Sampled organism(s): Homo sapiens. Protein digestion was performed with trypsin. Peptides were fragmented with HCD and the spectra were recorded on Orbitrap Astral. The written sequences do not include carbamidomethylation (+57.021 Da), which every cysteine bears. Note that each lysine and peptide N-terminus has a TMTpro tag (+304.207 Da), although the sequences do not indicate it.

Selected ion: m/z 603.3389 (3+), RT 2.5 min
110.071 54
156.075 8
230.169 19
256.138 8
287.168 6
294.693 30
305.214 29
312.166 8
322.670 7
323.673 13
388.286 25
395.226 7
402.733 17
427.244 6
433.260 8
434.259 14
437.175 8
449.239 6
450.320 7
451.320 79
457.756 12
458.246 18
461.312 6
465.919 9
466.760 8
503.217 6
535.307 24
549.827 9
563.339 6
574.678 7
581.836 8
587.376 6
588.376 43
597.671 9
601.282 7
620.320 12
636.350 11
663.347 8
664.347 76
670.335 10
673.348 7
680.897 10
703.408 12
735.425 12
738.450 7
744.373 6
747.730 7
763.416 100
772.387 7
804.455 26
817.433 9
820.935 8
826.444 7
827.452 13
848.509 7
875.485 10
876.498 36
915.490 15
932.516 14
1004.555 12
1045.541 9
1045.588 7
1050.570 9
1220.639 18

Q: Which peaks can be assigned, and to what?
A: 451.320 (y_1) | 588.376 (y_2) | 294.693 (y_2 2+) | 703.408 (y_3) | 804.455 (y_4) | 402.733 (y_4 2+) | 932.516 (y_5) | 466.760 (y_5 2+) | 1045.588 (y_6) | 434.259 (b_1) | 535.307 (b_2) | 664.347 (b_3) | 763.416 (b_4) | 876.498 (b_5) | 1004.555 (b_6) | 1220.639 (b_8) | 915.490 (y_5-NH3) | 457.756 (y_5-H2O 2+) | 458.246 (y_5-NH3 2+) | 670.335 (b_9-H2O 2+) | 636.350 (a_3) | 735.425 (a_4) | 848.509 (a_5) | 597.671 (parent-NH3 3+) | 110.071 (immonium H) | 305.214 (whole tag)

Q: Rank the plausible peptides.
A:
#1 ETEVLQTDHK (99%)

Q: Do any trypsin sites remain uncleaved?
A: No missed sites.

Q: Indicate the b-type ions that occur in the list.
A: b1, b2, b3, b4, b5, b6 and b8.